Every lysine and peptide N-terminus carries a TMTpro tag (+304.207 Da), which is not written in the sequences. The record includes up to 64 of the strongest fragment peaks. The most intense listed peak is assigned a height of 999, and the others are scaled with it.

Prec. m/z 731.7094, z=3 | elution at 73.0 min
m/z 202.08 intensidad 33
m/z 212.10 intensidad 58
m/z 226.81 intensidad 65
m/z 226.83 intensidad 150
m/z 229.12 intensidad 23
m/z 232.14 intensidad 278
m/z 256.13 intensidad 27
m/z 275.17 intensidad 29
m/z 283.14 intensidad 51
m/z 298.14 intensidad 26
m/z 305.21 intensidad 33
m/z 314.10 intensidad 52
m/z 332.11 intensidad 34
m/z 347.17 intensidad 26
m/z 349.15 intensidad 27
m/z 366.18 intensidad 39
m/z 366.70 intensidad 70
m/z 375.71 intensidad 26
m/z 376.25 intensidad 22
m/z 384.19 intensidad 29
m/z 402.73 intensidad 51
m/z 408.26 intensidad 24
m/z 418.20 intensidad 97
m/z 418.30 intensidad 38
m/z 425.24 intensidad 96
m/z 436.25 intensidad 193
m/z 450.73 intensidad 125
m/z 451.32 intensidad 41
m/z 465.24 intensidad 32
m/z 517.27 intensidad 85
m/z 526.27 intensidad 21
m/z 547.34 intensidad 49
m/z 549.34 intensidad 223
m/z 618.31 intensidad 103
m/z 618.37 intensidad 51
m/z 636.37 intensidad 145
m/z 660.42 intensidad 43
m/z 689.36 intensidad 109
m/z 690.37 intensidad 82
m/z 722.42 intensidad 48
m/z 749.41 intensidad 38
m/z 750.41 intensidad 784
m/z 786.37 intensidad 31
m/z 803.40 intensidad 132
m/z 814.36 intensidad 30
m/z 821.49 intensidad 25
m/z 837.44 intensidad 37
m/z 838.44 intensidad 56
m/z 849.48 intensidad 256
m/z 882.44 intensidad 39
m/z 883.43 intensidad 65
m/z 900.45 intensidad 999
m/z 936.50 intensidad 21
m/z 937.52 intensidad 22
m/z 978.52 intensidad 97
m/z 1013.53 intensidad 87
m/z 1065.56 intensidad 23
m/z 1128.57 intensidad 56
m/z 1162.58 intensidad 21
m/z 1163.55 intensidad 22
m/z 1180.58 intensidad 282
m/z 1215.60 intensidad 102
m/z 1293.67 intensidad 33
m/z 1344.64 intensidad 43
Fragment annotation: 202.08: SN internal, 212.10: PN internal, 229.12: VE internal, 232.14: y2+, 283.14: PNA internal, 305.21: tag ion, 314.10: ESD-H2O internal, 332.11: ESD internal, 347.17: y3+, 384.19: PNAT internal, 408.26: a1+, 418.20: y4+, 436.25: b1+, 450.73: y9++, 517.27: y5+, 549.34: b2+, 636.37: b3+, 689.36: y7+, 722.42: a4+, 750.41: b4+, 786.37: y8-NH3+, 803.40: y8+, 821.49: a5+, 849.48: b5+, 882.44: y9-H2O+, 883.43: y9-NH3+, 900.45: y9+, 978.52: b6+, 1013.53: y10+, 1065.56: b7+, 1128.57: y11+, 1163.55: b8-NH3+, 1180.58: b8+, 1215.60: y12+, 1293.67: b9+, 1344.64: y13+
Best hit: MLSNVESDLPNATVADGR (confidence 0.99)
Mods: only the fixed ones
Chemical formula: C85[13C]7H154N24[15N]2O33S
Calculated monoisotopic mass: 2192.1068 Da
Share of listed intensity explained: 78%
Cleavages seen: 15 of 17
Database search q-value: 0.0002
Protein match: Putative Flp pilus-assembly TadG-like N-terminal domain-containing protein (Bd0148, Q6MRD9)
Protein positions: 321-338
Order taken from the database: A12-T13, G17-R18

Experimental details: Source species: Bdellovibrio bacteriovorus HD100. Recorded for this sample: strain: HD100 and K-12 MG1655; material: cell pellet; genotype: wild type; medium: Ca/HEPES buffer. Proteins were digested with trypsin. Tandem mass spectra were obtained on Orbitrap Fusion Lumos.